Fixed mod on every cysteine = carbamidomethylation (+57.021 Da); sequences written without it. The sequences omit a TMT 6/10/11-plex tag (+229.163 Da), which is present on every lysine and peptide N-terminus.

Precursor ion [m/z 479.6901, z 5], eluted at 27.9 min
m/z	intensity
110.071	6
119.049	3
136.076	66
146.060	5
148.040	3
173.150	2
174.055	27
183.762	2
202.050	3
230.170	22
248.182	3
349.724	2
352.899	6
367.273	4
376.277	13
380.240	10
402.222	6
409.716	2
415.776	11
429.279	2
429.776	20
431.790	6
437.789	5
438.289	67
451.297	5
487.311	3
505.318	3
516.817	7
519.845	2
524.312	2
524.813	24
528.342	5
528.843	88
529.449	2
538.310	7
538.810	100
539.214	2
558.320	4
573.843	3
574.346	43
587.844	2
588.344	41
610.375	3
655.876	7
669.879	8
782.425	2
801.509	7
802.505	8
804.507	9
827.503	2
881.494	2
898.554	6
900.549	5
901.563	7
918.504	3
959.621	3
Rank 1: GDKVW[Dioxidation]VYPPEKK
How sure: 90%
Alternative assignments: -
Modified residues: dioxidation on W5
Error: +0.5 ppm
Matched intensity: 56%
Bonds covered: 10 of 11
Species: Homo sapiens
Observed mass: 2393.414 Da
Fragment matches:
110.071	6	unassigned
119.049	3	unassigned
136.076	66	imm. Y
146.060	5	unassigned
148.040	3	unassigned
173.150	2	unassigned
174.055	27	unassigned
183.762	2	unassigned
202.050	3	unassigned
230.170	22	intact tag
248.182	3	unassigned
349.724	2	unassigned
352.899	6	y5^3
367.273	4	y2^2
376.277	13	y1
380.240	10	b3^2
402.222	6	b2
409.716	2	unassigned
415.776	11	unassigned
429.279	2	unassigned
429.776	20	b4^2
431.790	6	y3^2
437.789	5	unassigned
438.289	67	unassigned
451.297	5	unassigned
487.311	3	unassigned
505.318	3	unassigned
516.817	7	unassigned
519.845	2	y5-H2O^2
524.312	2	unassigned
524.813	24	unassigned
528.342	5	unassigned
528.843	88	y5^2
529.449	2	unassigned
538.310	7	unassigned
538.810	100	b5^2
539.214	2	unassigned
558.320	4	unassigned
573.843	3	unassigned
574.346	43	unassigned
587.844	2	unassigned
588.344	41	b6^2
610.375	3	y6^2
655.876	7	unassigned
669.879	8	b7^2
782.425	2	unassigned
801.509	7	unassigned
802.505	8	unassigned
804.507	9	unassigned
827.503	2	unassigned
881.494	2	unassigned
898.554	6	unassigned
900.549	5	unassigned
901.563	7	unassigned
918.504	3	unassigned
959.621	3	y4

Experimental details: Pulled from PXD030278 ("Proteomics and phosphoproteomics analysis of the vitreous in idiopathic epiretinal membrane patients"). The sample under study is from Homo sapiens. The digesting enzyme was trypsin. Which instrument and fragmentation? Orbitrap Exploris 480 and HCD.